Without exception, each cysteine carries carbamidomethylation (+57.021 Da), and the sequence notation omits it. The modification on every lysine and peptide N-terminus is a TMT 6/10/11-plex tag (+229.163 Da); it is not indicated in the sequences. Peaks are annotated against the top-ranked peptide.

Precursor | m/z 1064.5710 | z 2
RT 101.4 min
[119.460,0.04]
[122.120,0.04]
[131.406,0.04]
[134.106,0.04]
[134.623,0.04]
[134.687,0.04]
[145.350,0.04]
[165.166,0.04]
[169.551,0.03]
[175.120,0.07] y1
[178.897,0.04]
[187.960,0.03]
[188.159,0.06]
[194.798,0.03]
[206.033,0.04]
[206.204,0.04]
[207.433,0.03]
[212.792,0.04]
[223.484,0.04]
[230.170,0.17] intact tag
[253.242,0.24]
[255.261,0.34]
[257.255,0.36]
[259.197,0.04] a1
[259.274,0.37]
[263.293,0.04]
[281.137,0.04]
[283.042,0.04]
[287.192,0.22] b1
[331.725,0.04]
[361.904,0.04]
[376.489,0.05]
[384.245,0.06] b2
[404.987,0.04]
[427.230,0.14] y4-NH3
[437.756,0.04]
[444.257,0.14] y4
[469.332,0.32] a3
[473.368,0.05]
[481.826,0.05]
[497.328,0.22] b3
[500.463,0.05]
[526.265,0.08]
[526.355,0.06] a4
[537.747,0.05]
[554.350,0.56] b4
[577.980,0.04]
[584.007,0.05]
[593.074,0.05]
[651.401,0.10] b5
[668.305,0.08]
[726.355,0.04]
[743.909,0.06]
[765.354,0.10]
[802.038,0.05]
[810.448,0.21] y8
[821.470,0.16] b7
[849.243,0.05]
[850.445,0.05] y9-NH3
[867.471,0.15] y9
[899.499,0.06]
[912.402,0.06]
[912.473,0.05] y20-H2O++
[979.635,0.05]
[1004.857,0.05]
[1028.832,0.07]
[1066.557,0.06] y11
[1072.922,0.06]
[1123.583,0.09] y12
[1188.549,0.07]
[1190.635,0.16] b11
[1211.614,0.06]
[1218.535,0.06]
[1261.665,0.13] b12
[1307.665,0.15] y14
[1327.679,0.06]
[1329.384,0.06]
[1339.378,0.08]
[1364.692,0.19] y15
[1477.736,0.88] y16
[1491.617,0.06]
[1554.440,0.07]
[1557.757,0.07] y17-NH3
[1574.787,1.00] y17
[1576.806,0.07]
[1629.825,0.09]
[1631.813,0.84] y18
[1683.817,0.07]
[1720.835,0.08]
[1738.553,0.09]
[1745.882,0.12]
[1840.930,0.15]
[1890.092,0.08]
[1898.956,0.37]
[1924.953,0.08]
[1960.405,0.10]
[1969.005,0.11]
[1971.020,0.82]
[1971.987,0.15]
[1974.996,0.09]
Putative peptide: GPLGPP[+15.9949]GPSGQAGPP[+15.9949]GVP[+15.9949]GVR (70%); or something else (30%)
Precursor neutral mass: 2127.127 Da

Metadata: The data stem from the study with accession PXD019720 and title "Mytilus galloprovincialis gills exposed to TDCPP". In terms of species, the sample is from Mytilus galloprovincialis. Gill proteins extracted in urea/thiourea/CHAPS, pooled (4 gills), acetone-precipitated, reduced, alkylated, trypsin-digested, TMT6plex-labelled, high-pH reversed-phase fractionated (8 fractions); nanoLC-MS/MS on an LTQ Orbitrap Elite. enzyme=trypsin. The spectra were recorded on LTQ Orbitrap Elite.